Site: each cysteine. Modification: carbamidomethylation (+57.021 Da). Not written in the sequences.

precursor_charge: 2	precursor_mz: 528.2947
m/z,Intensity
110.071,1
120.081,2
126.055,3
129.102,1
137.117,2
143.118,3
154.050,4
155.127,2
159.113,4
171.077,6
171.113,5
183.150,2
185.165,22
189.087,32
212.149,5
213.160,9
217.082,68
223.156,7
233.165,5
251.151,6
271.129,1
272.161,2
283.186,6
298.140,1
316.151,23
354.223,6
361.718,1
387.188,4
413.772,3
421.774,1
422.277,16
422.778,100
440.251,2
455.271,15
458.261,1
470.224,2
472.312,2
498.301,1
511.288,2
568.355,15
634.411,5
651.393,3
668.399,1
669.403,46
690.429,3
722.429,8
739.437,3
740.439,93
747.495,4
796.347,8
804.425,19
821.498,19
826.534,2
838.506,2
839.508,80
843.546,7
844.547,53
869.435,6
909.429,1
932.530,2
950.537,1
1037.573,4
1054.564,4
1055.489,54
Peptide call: SEVATLTAAGK[Label:13C(6)15N(2)]
Chance of being right: 99%
Next best: none in contention
PTMs: a heavy SILAC label on K11; Calculated monoisotopic mass: 1054.5750 Da; Precursor mass error: -0.1 ppm; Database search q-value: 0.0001; Protein: ATP synthase F(1) complex subunit gamma, mitochondrial (ATP5F1C, P36542); Location: 116-126; Measured neutral mass: 1054.575 Da; Order not fixed by the main ion series: S1-E2
Ion assignments: 137.117 (y1-H2O) | 143.118 (internal-VA-CO) | 155.127 (y1) | 171.113 (internal-VA) | 189.087 (a2) | 212.149 (y2) | 217.082 (b2) | 272.161 (internal-VAT) | 283.186 (y3) | 298.140 (b3-H2O) | 316.151 (b3) | 354.223 (y4) | 361.718 (y8-H2O 2+) | 387.188 (b4) | 455.271 (y5) | 470.224 (b5-H2O) | 568.355 (y6) | 651.393 (y7-H2O) | 669.403 (y7) | 722.429 (y8-H2O) | 740.439 (y8) | 821.498 (y9-H2O) | 839.508 (y9) | 950.537 (y10-H2O)

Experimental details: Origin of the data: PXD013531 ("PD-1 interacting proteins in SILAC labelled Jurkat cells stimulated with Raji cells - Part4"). The sample under study is from Homo sapiens. Sample details: strain: Jurkat T cells with heavy-labelled Raji B cells; material: PD-1-OST affinity-purified complexes from cell lysate; extract: Strep-Tactin affinity purification. Proteolysis was carried out with trypsin. These spectra were measured on Orbitrap Fusion Lumos. Where isotope peaks gave a fragment's charge, it was converted to its singly charged m/z.